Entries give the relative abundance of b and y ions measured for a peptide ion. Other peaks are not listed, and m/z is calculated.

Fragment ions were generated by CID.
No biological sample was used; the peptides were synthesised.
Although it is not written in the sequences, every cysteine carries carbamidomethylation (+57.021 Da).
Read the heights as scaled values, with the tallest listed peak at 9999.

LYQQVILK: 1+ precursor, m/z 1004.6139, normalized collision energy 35
  373.281[1100] y3
  405.213[1600] b3
  472.349[1500] y4
  533.272[1999] b4
  600.408[3601] y5
  632.340[9501] b5
  728.466[5000] y6
  745.424[9999] b6
  858.508[5600] b7
  891.530[800] y7

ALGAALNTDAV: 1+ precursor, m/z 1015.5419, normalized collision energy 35
  313.187[200] b4
  384.224[800] b5
  497.308[2199] b6
  519.241[700] y5
  611.351[900] b7
  632.325[1100] y6
  703.362[1000] y7
  712.399[1899] b8
  774.399[400] y8
  827.426[6298] b9
  831.421[2500] y9
  898.463[9999] b10
  944.505[200] y10

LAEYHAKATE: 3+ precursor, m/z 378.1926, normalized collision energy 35
  185.128[600] b2
  307.650[200] b5(2+)
  328.672[300] y6(2+)
  343.169[200] b6(2+)
  410.203[700] y7(2+)
  474.725[3000] y8(2+)
  477.234[1800] b4
  493.259[300] b9(2+)
  510.243[9999] y9(2+)
  519.277[300] y5

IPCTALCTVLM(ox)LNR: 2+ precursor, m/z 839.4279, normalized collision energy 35
  289.162[400] y2
  371.175[500] b3
  402.246[1000] y3
  431.744[200] y7(2+)
  472.222[400] b4
  543.260[1700] b5
  549.281[1700] y4
  654.344[200] y11(2+)
  656.344[1300] b6
  662.365[2600] y5
  734.359[1000] y12(2+)
  761.434[1400] y6
  782.886[9999] y13(2+)
  816.374[900] b7
  862.482[1800] y7
  917.422[300] b8
  1016.490[1300] b9
  1022.512[4599] y8
  1129.574[900] b10
  1135.596[3200] y9
  1206.633[1500] y10
  1276.610[600] b11
  1307.681[1500] y11
  1389.694[500] b12
  1467.712[1100] y12
  1503.737[400] b13

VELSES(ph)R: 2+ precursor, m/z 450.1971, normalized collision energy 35
  175.119[200] y1
  229.118[7997] b2
  336.142[400] y5(2+)
  342.117[2099] y2
  429.234[600] b4
  471.160[400] y3
  558.277[3300] b5
  671.276[9999] y5
  800.319[300] y6

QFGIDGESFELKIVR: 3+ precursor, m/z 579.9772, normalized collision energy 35
  314.729[189] y5(2+)
  387.271[189] y3
  496.300[1132] y8(2+)
  560.822[377] y9(2+)
  589.332[2641] y10(2+)
  646.846[9999] y11(2+)
  703.388[377] y12(2+)
  731.899[2829] y13(2+)
  732.872[377] b13(2+)

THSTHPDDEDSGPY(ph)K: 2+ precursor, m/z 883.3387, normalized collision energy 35
  326.146[900] b3
  427.194[700] b4
  544.217[2400] y4
  564.253[4799] b5
  631.249[9799] y5
  661.305[1200] b6
  670.246[600] y11(2+)
  720.769[3401] y12(2+)
  776.332[500] b7
  810.286[3100] b14(2+)
  875.318[8700] y7
  891.359[1999] b8
  990.345[2800] y8
  1105.372[500] y9
  1135.429[8900] b10
  1202.425[9999] y10
  1222.461[1600] b11
  1279.482[1700] b12
  1339.484[800] y11
  1376.535[500] b13
  1527.563[2700] y13

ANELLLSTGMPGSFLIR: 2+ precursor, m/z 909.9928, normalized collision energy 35
  401.287[200] y3
  428.214[200] b4
  541.298[400] b5
  548.355[300] y4
  635.388[200] y5
  654.382[700] b6
  692.409[200] y6
  741.414[300] b7
  789.462[9999] y7
  842.462[400] b8
  899.483[300] b9
  920.502[1500] y8
  977.524[3200] y9
  1030.524[2700] b10
  1078.571[1400] y10
  1165.603[2400] y11
  1271.630[200] b13
  1278.688[1000] y12
  1391.771[300] y13
  1418.698[200] b14
  1531.782[100] b15
  1644.867[200] b16

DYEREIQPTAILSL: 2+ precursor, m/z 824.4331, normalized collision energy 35
  332.218[500] y3
  445.302[400] y4
  516.339[100] y5
  564.241[100] b4
  602.286[1100] b10(2+)
  658.828[5497] b11(2+)
  685.388[200] y12(2+)
  693.284[600] b5
  714.440[6899] y7
  715.370[8500] b12(2+)
  758.886[5497] b13(2+)
  806.368[3798] b6
  842.498[1400] y8
  934.427[9999] b7
  1031.479[200] b8
  1132.527[500] b9
  1203.564[1800] b10
  1316.648[2500] b11
  1429.732[400] b12

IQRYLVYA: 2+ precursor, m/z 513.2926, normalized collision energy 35
  242.150[300] b2
  253.118[6201] y2
  352.187[700] y3
  387.237[300] b6(2+)
  398.251[600] b3
  465.271[200] y4
  468.769[7499] b7(2+)
  561.314[300] b4
  628.334[200] y5
  674.398[1600] b5
  773.467[9999] b6
  784.435[1300] y6
  936.530[200] b7

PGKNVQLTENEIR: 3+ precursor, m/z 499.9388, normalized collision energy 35
  155.081[300] b2
  175.119[1500] y1
  199.113[1000] b4(2+)
  209.126[200] y3(2+)
  248.648[400] b5(2+)
  266.148[300] y4(2+)
  283.176[300] b3
  288.203[5497] y2
  312.677[2900] b6(2+)
  330.669[900] y5(2+)
  369.219[5000] b7(2+)
  381.193[4499] y6(2+)
  397.219[3300] b4
  417.246[2600] y3
  419.743[8398] b8(2+)
  437.735[2600] y7(2+)
  484.264[4299] b9(2+)
  496.288[300] b5
  531.289[9799] y4
  541.285[1100] b10(2+)
  551.299[800] y9(2+)
  605.807[2300] b11(2+)
  608.320[600] y10(2+)
  624.346[4299] b6
  660.331[9999] y5
  662.349[2099] b12(2+)
  672.367[300] y11(2+)
  737.430[3501] b7
  761.379[7001] y6
  838.478[700] b8
  874.463[2199] y7

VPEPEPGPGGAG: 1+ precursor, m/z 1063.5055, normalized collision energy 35
  358.172[700] y5
  415.194[300] y6
  512.246[9999] y7
  552.266[500] b5
  706.341[700] b7
  738.342[5400] y9
  860.415[600] b9
  867.384[700] y10
  917.436[800] b10
  964.437[1600] y11
  988.473[2700] b11